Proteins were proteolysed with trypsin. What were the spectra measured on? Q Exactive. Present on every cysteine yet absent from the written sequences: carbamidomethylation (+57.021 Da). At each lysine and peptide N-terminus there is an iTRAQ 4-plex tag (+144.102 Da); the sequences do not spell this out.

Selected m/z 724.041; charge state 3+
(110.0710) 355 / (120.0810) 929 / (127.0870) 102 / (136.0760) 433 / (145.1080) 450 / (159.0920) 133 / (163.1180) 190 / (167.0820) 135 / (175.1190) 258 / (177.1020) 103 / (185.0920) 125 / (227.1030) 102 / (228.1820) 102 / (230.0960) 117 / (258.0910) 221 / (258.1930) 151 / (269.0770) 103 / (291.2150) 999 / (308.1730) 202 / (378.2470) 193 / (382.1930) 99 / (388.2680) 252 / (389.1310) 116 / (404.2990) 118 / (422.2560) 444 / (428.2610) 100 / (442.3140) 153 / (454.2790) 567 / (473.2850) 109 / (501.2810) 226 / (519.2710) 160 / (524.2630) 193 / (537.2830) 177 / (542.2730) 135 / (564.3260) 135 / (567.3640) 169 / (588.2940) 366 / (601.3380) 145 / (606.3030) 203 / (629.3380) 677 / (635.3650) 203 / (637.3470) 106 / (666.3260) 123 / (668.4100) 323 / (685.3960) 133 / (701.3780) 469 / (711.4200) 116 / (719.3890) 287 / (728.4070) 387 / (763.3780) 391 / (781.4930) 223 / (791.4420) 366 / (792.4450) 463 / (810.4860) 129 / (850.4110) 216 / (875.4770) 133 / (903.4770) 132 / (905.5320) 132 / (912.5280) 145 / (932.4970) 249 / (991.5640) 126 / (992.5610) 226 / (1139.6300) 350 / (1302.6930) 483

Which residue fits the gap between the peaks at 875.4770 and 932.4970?
The residue mass of glycine (G) is 57.0215, which matches the gap of 57.0200.

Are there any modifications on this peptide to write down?
No modification to report.

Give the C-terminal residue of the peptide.
It is lysine (K).

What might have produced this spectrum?
ENLQVFGFQLSPEDMK [high]

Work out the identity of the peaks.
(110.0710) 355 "n/a" / (120.0810) 929 "immonium F" / (127.0870) 102 "n/a" / (136.0760) 433 "n/a" / (145.1080) 450 "intact tag" / (159.0920) 133 "n/a" / (163.1180) 190 "n/a" / (167.0820) 135 "n/a" / (175.1190) 258 "n/a" / (177.1020) 103 "n/a" / (185.0920) 125 "n/a" / (227.1030) 102 "n/a" / (228.1820) 102 "n/a" / (230.0960) 117 "n/a" / (258.0910) 221 "n/a" / (258.1930) 151 "n/a" / (269.0770) 103 "n/a" / (291.2150) 999 "y(1)" / (308.1730) 202 "n/a" / (378.2470) 193 "n/a" / (382.1930) 99 "y(5)(2+)" / (388.2680) 252 "n/a" / (389.1310) 116 "n/a" / (404.2990) 118 "n/a" / (422.2560) 444 "y(2)" / (428.2610) 100 "n/a" / (442.3140) 153 "n/a" / (454.2790) 567 "n/a" / (473.2850) 109 "a(3)" / (501.2810) 226 "b(3)" / (519.2710) 160 "y(3)-18" / (524.2630) 193 "n/a" / (537.2830) 177 "y(3)" / (542.2730) 135 "n/a" / (564.3260) 135 "n/a" / (567.3640) 169 "n/a" / (588.2940) 366 "n/a" / (601.3380) 145 "n/a" / (606.3030) 203 "n/a" / (629.3380) 677 "b(4)" / (635.3650) 203 "n/a" / (637.3470) 106 "n/a" / (666.3260) 123 "y(4)" / (668.4100) 323 "n/a" / (685.3960) 133 "n/a" / (701.3780) 469 "n/a" / (711.4200) 116 "n/a" / (719.3890) 287 "n/a" / (728.4070) 387 "b(5)" / (763.3780) 391 "y(5)" / (781.4930) 223 "n/a" / (791.4420) 366 "n/a" / (792.4450) 463 "n/a" / (810.4860) 129 "n/a" / (850.4110) 216 "y(6)" / (875.4770) 133 "b(6)" / (903.4770) 132 "n/a" / (905.5320) 132 "n/a" / (912.5280) 145 "n/a" / (932.4970) 249 "b(7)" / (991.5640) 126 "n/a" / (992.5610) 226 "n/a" / (1139.6300) 350 "n/a" / (1302.6930) 483 "b(10)-18"

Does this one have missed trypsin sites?
Missed cleavages: none.

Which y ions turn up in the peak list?
y1, y2, y3, y4, y5 and y6.

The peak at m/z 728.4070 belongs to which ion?
It is b(5) at m/z 728.4070: the first 5 residues (ENLQV), charge 1+.